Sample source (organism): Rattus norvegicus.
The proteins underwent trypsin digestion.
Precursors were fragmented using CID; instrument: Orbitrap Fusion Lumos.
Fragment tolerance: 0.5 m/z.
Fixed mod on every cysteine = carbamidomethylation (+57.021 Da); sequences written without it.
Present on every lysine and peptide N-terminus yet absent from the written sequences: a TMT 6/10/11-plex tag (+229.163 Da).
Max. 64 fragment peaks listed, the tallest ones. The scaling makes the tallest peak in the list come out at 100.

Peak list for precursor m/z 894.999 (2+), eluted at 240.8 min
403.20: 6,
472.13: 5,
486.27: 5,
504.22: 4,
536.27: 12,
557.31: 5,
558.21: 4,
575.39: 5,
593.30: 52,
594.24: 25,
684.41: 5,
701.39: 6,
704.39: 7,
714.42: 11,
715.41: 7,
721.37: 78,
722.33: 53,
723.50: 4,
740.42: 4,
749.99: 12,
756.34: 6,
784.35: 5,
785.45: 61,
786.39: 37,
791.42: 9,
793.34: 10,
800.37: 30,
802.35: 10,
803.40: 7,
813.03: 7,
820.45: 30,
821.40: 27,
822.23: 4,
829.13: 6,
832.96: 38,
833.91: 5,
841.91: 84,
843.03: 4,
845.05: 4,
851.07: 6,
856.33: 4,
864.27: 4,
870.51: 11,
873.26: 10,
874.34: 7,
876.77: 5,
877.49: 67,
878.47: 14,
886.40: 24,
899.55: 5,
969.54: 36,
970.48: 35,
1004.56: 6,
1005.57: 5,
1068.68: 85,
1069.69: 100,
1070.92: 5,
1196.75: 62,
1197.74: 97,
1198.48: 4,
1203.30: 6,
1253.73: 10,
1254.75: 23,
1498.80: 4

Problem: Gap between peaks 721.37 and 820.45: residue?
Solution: The peaks are 99.08 apart, matching valine (V) with residue mass 99.07.

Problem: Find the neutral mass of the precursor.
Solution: Neutral mass: 1787.983 Da; formula: (m/z − 1.00728) × 2.

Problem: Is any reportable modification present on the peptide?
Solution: Negative.

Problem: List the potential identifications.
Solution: IEIEAIAVQGPFTTA
How sure: 0.99
Also possible: none

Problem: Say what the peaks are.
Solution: 536.27: y5, 593.30: y6, 721.37: y7, 820.45: y8, 1004.56: y10, 714.42: b4, 785.45: b5, 969.54: b7, 1068.68: b8, 1196.75: b9, 1253.73: b10, 575.39: y6-H2O, 704.39: y7-NH3, 802.35: y8-H2O, 557.31: a3, 870.51: a6, 594.24: y6 M+1, 715.41: b4 M+1, 786.39: b5 M+1, 1005.57: y10 M+1

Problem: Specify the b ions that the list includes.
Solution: b4, b5, b7, b8, b9 and b10.

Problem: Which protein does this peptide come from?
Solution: 2-iminobutanoate/2-iminopropanoate deaminase (Rida, P52759), residues 121 to 135.